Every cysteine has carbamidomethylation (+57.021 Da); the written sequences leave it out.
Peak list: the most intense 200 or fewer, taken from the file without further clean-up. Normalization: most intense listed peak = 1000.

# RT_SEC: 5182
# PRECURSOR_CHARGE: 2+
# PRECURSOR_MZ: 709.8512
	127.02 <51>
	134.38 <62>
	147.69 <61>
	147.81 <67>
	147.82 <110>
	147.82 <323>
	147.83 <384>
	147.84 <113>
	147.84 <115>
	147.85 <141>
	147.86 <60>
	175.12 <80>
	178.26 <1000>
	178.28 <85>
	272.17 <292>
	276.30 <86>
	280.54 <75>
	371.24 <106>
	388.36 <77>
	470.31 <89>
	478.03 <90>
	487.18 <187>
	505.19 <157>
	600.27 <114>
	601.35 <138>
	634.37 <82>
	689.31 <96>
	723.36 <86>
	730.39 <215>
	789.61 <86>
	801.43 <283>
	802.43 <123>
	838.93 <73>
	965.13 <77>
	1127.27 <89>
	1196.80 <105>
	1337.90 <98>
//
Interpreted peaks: 175.12 [y1] | 272.17 [y2] | 371.24 [y3] | 470.31 [y4] | 601.35 [y5] | 730.39 [y6] | 801.43 [y7] | 505.19 [b4] | 689.31 [b6] | 487.18 [b4-H2O] | 600.27 [b5-H2O] | 802.43 [y7 isotope]
Plausible peptides:
1) (pyro)-QYETLAEMVVPR (99%)
Formula: C63H99N15O20S
Explained intensity: 34%
From protein: V-type proton ATPase subunit C (ATP6V1C1, A0A096N107)
Neutral mass: 1417.688 Da

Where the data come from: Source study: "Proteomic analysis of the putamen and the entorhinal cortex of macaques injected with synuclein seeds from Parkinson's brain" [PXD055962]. Experimental condition: organism: Papio (baboon). Protein digestion was performed with trypsin. Tandem mass spectra were obtained on Orbitrap Fusion Lumos by means of HCD fragmentation.